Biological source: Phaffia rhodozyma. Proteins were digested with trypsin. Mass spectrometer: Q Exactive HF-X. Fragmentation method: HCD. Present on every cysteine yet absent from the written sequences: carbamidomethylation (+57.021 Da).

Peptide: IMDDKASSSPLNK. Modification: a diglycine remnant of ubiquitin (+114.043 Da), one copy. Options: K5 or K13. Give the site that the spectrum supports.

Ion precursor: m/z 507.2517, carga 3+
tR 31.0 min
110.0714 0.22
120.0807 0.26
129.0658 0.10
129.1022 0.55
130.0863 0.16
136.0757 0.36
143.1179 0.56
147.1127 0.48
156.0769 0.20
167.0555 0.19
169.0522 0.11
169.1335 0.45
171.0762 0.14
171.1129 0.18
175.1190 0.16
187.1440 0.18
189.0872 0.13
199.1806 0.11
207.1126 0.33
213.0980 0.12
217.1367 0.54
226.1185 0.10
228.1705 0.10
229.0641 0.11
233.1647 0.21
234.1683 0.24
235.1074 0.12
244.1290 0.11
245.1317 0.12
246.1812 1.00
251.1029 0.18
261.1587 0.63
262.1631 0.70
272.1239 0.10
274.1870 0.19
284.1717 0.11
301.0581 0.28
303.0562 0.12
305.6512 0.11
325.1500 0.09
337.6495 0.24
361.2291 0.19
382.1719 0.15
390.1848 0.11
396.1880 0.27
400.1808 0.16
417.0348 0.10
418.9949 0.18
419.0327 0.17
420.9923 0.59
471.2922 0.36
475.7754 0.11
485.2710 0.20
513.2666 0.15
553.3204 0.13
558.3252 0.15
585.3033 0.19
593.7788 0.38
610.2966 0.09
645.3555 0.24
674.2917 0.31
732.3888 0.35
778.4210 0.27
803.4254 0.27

Take y1 at 147.1127, y4 at 471.2922 and y7 at 732.3888: this evidence fits K5 and not K13. Site = K5; peptide = IMDDK[+114.0429]ASSSPLNK.

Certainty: confident, 99%
Annotated peaks:
mz,ion
147.11,y1
261.16,y2
471.29,y4
558.33,y5
645.36,y6
732.39,y7
803.43,y8
245.13,b2
129.10,y1-H2O
130.09,y1-NH3
244.13,y2-NH3
217.14,a2
272.12,internal SSP